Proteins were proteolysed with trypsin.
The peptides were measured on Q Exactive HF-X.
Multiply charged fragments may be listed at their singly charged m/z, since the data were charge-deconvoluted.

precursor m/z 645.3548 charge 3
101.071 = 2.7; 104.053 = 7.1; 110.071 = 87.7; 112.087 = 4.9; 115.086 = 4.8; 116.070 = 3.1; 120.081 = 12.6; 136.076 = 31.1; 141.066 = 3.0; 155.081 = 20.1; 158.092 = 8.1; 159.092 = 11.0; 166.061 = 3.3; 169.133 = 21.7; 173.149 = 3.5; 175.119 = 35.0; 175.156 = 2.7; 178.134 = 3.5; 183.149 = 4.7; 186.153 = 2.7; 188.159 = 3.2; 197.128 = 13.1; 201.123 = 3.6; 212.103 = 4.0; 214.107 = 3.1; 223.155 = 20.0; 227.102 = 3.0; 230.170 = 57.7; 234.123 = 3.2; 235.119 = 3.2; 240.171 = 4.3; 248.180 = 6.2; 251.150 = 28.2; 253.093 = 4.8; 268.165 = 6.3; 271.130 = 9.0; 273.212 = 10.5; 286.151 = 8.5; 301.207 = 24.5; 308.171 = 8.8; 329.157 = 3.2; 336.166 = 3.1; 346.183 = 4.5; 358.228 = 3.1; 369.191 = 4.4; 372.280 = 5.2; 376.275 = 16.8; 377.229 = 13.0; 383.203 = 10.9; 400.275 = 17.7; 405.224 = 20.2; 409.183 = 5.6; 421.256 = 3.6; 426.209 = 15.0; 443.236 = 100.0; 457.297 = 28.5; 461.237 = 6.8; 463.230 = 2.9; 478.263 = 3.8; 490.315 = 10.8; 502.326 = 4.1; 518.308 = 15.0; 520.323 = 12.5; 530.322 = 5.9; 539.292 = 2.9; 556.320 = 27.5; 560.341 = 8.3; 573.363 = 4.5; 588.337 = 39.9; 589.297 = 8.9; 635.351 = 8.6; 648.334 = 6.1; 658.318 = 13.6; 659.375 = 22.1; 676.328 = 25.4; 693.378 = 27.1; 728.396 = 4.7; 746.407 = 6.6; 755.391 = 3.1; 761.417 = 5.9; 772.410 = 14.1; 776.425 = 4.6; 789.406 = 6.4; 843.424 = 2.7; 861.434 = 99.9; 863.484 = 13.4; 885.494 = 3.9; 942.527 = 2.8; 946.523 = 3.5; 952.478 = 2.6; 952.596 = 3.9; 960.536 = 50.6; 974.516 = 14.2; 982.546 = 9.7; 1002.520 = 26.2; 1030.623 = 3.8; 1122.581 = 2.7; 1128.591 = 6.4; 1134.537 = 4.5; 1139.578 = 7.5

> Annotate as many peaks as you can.
104.053 = Imm-M; 110.071 = Imm-H; 112.087 = Imm-R-NH3; 155.081 = internal PG; 158.092 = y1-NH3; 175.119 = y1; 212.103 = internal PGG; 223.155 = internal LH-CO; 230.170 = cleaved tag; 251.150 = internal LH; 268.165 = internal IPG; 273.212 = a1; 301.207 = b1; 308.171 = internal GLH; 329.157 = y4-NH3; 346.183 = y4; 372.280 = a2; 400.275 = b2; 405.224 = internal PGLH; 421.256 = internal GLHL; 426.209 = y5-NH3; 443.236 = y5; 457.297 = b3; 518.308 = internal PGLHL; 539.292 = y6-NH3; 556.320 = y6; 560.341 = a4; 588.337 = b4; 659.375 = b5; 693.378 = y7; 728.396 = b6-H2O; 746.407 = b6; 843.424 = b7-H2O; 861.434 = b7; 863.484 = y9; 946.523 = a8; 960.536 = y10; 974.516 = b8; 1128.591 = b10

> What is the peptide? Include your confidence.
{"[TMT6plex]-AVGMASDIPGLHLPGGGR": 0.99}

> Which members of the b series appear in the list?
b1, b2, b3, b4, b5, b6, b7, b8 and b10.